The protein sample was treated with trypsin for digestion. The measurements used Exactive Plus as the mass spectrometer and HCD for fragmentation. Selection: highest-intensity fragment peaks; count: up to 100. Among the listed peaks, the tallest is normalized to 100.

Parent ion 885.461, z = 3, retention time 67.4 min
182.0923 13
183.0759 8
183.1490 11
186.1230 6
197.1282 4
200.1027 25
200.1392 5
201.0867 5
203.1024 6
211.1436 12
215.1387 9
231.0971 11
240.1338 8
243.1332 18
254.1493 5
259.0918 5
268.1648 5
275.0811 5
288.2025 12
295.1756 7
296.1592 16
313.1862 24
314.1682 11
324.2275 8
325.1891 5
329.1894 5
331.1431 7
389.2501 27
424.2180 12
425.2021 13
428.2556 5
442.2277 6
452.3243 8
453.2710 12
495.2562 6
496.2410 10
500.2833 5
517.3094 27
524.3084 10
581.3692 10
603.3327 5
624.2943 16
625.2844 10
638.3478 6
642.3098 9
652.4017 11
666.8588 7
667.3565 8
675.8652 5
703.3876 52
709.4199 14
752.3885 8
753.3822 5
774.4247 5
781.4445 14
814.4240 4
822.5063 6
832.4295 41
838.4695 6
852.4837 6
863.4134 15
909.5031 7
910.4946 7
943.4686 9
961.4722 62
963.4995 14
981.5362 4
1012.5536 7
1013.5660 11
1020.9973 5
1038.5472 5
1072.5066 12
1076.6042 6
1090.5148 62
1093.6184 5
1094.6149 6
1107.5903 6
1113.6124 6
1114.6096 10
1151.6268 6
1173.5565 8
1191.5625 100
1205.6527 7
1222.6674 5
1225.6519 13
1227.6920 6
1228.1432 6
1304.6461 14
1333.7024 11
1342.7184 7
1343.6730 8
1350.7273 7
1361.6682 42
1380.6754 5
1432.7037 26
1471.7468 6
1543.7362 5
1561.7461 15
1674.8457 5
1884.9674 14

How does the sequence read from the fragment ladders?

The neutral mass of the precursor (m/z 885.461, 3+) is 2653.361 Da.

y ladder as read from the C-terminus, with water plus a proton (19.018) as the base:
y2 288.2025: +269.1847 = possibly L/I + R (order not shown)
y3 389.2501: +101.0476 = T
y4 517.3094: +128.0593 = Q
y5 703.3876: +186.0782 = W
y6 832.4295: +129.0419 = E
y7 961.4722: +129.0427 = E
y8 1090.5148: +129.0426 = E
y9 1191.5625: +101.0477 = T
y10 1304.6461: +113.0836 = L/I
y11 1361.6682: +57.0221 = G
y12 1432.7037: +71.0355 = A
y13 1561.7461: +129.0424 = E
y14 1674.8457: +113.0996 = L/I
y16 1884.9674: +210.1217 = possibly L/I + P (order not shown)
Remainder from the last y ion to MH+: 769.40 = a gap of unknown composition

b fragments, read from the N-terminus, starting with one proton (1.007):
b2 200.1027: +199.0954 = possibly A + Q (order not shown)
b3 313.1862: +113.0835 = L/I
b4 442.2277: +129.0415 = E
b6 642.3098: +200.0821 = possibly A + E (order not shown)
b? 1093.6184: +451.3086 = a gap of unknown composition
b? 1222.6674: +129.0490 = E
b? 1350.7273: +128.0599 = possibly Q, or A + G (order not shown)

b 642.3098 plus y 1884.9674 differs from the neutral mass plus two protons by 128.10 = K

From these steps alone: [199.0954]LE[200.0821]K[210.1217]LEAGLTEEEWQT[269.1847]. Read L as L or I.

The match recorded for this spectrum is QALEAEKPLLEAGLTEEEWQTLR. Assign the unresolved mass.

The gap of 199.0954 is QA, calculated 199.096.
The gap of 200.0821 is AE, calculated 200.080.
The gap of 210.1217 is PL, calculated 210.137.
The gap of 269.1847 is LR, calculated 269.185.
Total: 2653.360 Da calculated, 2653.361 Da from the precursor.

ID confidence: 0.99
Peak assignments: 288.2025 -> y2; 389.2501 -> y3; 517.3094 -> y4; 703.3876 -> y5; 832.4295 -> y6; 961.4722 -> y7; 1090.5148 -> y8; 1191.5625 -> y9; 1304.6461 -> y10; 1361.6682 -> y11; 1432.7037 -> y12; 1561.7461 -> y13; 1674.8457 -> y14; 1884.9674 -> y16; 1228.1432 -> y21^2; 200.1027 -> b2; 313.1862 -> b3; 442.2277 -> b4; 642.3098 -> b6; 1093.6184 -> b10; 1222.6674 -> b11; 1350.7273 -> b13; 675.8652 -> b13^2; 186.1230 -> y3-H2O^2; 500.2833 -> y4-NH3; 814.4240 -> y6-H2O; 943.4686 -> y7-H2O; 1072.5066 -> y8-H2O; 1173.5565 -> y9-H2O; 1543.7362 -> y13-H2O; 182.0923 -> b2-H2O; 183.0759 -> b2-NH3; 295.1756 -> b3-H2O; 296.1592 -> b3-NH3; 424.2180 -> b4-H2O; 425.2021 -> b4-NH3; 495.2562 -> b5-H2O; 496.2410 -> b5-NH3; 624.2943 -> b6-H2O; 625.2844 -> b6-NH3; 752.3885 -> b7-H2O; 753.3822 -> b7-NH3; 1076.6042 -> b10-NH3; 638.3478 -> b12-H2O^2; 1333.7024 -> b13-NH3; 666.8588 -> b13-H2O^2; 667.3565 -> b13-NH3^2; 774.4247 -> b15-NH3^2; 183.1490 -> internal PL-CO; 197.1282 -> internal LT-H2O; 201.0867 -> internal EA; 203.1024 -> internal TE-CO; 211.1436 -> internal PL; 215.1387 -> internal LT; 231.0971 -> internal TE; 243.1332 -> internal LE; 259.0918 -> internal EE; 314.1682 -> internal ALE; 324.2275 -> internal PLL; 452.3243 -> internal KPLL; 453.2710 -> internal PLLE; 524.3084 -> internal PLLEA; 1094.6149 -> b10 13C